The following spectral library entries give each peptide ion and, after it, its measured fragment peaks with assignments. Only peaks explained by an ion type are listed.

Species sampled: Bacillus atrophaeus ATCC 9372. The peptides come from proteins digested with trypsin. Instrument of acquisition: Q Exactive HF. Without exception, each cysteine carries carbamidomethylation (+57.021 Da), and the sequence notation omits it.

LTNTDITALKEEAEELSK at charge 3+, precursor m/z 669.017
147.112|23(y(1)) 187.144|100(a(2)) 197.128|30(b(2)-H2O) 215.139|60(b(2)) 216.098|42(int. TN) 216.136|13(y(2)-H2O)
234.145|43(y(2)) 331.125|18(int. NTD) 347.229|29(y(3)) 476.270|20(y(4)) 527.254|13(b(5)-H2O) 531.769|14(y(9)^2)
588.311|30(y(10)^2) 623.829|12(y(11)^2) 624.325|14(y(11)^2 iso1) 663.342|15(prec-NH3^3) 674.356|41(y(12)^2) 676.354|20(y(6))
730.896|36(y(13)^2) 788.404|28(y(14)^2) 830.408|18(y(15)-NH3^2) 838.932|64(y(15)^2) 886.947|29(y(16)-H2O^2) 887.443|56(y(16)-NH3^2)
895.956|100(y(16)^2) 934.435|63(y(8)) 937.463|16(y(17)-H2O^2) 937.961|38(y(17)-NH3^2) 946.480|97(y(17)^2) 1062.528|53(y(9))
1175.602|44(y(10)) 1246.646|25(y(11)) 1347.682|42(y(12))
Certainty: 99%

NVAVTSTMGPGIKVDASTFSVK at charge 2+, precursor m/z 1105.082
186.122|29(a(2)) 214.118|66(b(2)) 285.155|100(b(3)) 333.211|27(y(3)) 384.223|49(b(4)) 468.242|10(b(5)-NH3)
485.267|23(b(5)) 555.275|9(b(6)-NH3) 673.351|11(b(7)) 739.395|28(y(7)) 836.409|13(y(8)-H2O) 854.414|12(y(8))
861.414|15(b(9)) 913.461|25(y(18)^2) 954.498|11(y(19)-NH3^2) 963.003|15(y(19)^2) 963.502|27(y(19)^2 iso1) 998.508|28(y(20)^2)
1081.574|28(y(10)) 1348.741|52(y(13)) 1405.765|72(y(14)) 1536.782|35(y(15)) 1537.775|37(y(15) iso1) 1637.864|18(y(16))
1724.866|28(y(17)) 1825.961|46(y(18))
Certainty: 99%

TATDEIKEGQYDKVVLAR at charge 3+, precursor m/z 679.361
145.097|100(a(2)) 173.092|57(b(2)) 175.119|44(y(1)) 217.082|21(int. TD) 346.122|26(int. TDE) 458.308|47(y(4))
557.376|73(y(5)) 621.996|29(y(16)^3) 622.325|53(y(16)^3 iso1) 685.473|24(y(6)) 703.389|60(y(12)^2) 759.933|55(y(13)^2)
824.446|31(y(14)^2) 932.493|97(y(16)^2)
Certainty: 99%